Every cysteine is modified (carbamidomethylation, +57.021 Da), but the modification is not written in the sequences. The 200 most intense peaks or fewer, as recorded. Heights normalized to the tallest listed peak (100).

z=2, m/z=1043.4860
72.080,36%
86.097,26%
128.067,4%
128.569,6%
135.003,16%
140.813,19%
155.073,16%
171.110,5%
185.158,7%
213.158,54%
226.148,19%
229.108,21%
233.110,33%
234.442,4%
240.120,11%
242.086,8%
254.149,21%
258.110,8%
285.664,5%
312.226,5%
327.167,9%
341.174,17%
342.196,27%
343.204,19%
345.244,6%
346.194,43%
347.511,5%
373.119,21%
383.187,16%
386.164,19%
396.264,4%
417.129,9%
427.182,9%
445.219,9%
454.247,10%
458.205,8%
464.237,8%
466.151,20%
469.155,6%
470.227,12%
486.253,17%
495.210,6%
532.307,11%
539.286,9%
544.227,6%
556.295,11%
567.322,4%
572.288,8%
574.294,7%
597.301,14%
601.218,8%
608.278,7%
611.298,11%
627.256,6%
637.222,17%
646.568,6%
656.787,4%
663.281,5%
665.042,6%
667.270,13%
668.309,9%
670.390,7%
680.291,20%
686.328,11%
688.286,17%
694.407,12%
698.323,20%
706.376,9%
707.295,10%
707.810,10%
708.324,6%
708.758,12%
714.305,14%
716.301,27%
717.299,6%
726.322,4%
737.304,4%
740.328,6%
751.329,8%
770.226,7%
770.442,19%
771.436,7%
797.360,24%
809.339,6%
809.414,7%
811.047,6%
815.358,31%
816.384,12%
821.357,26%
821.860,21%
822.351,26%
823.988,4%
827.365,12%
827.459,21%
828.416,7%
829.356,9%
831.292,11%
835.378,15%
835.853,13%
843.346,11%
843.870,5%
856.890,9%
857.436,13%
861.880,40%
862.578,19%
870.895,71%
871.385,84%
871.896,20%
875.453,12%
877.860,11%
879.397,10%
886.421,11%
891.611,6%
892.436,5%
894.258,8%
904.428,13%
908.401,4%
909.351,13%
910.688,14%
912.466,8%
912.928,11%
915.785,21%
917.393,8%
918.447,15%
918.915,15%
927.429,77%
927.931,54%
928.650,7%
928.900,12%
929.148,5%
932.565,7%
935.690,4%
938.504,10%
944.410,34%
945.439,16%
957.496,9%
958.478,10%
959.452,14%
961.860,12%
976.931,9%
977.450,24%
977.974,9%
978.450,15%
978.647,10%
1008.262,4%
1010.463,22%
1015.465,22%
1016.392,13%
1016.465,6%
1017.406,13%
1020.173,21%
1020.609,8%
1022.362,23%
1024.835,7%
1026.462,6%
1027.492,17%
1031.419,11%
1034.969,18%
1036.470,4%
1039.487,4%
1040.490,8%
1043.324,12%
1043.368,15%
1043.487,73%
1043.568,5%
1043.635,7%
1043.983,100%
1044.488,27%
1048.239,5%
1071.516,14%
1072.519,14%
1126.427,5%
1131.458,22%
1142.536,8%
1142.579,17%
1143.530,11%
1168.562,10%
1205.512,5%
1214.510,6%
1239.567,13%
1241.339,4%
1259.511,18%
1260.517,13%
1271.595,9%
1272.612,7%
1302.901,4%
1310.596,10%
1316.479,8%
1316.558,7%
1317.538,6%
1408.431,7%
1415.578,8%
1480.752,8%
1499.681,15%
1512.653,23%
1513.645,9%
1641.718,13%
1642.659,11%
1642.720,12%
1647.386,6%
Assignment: AEEKEEVEADEGPVEVIVD
Certainty: near certain
Close rivals: -
Modified residues: none | Theoretical neutral mass: 2084.9637 Da | Precursor error: -3.0 ppm | Share of listed intensity explained: 37% | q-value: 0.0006 | Protein: DUF5808 domain-containing protein (HFX_1985, I3R618) | Position in protein: 73-91 | Protein's organism: Haloferax mediterranei | Precursor neutral mass: 2084.957 Da | Order not shown by the fragments: A1-E5, D10-E11, V18-D19
Fragment annotation: 72.08: imm(V); 86.10: imm(L/I); 233.11: y2; 254.15: int(GPV); 312.23: int(VIV); 346.19: y3; 486.25: int(KEEV); 556.30: y5-H2O; 707.30: b13 2+; 716.30: b6; 717.30: b6 13C; 770.44: y7; 797.36: b7-H2O; 821.36: b15 2+; 821.86: b15 2+ 13C; 827.46: y8; 861.88: b16-H2O 2+; 870.90: b16 2+; 918.45: b17-H2O 2+; 918.92: b17-NH3 2+; 927.43: b17 2+; 927.93: b17 2+ 13C; 944.41: b8; 1015.47: b9; 1016.47: b9 13C; 1034.97: precursor-NH3 2+; 1043.49: precursor 2+; 1043.98: precursor 2+ 13C; 1044.49: precursor 2+ 13C2; 1071.52: y10; 1072.52: y10 13C; 1142.58: y11; 1259.51: b11; 1260.52: b11 13C; 1271.60: y12; 1316.56: b12; 1499.68: y14; 1512.65: b14; 1513.65: b14 13C; 1641.72: b15; 1642.72: b15 13C

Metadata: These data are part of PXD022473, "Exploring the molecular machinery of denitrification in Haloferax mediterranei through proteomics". The biological material was derived from Haloferax mediterranei ATCC 33500. Experimental condition: strain: R-4 (ATCC 33500); material: membrane fraction (detergent micelles); genotype: wild type; treatment: anaerobic with 50 mM nitrate (denitrifying); time: 6 days anaerobic incubation; medium: 20% salt water with 0.5% yeast extract; extract: Triton X-100 solubilised membrane proteins; method: reversed-phase peptide LC, positive ESI QTOF, Auto MS/MS. Proteins were digested with trypsin. For these spectra the fragmentation method was CID.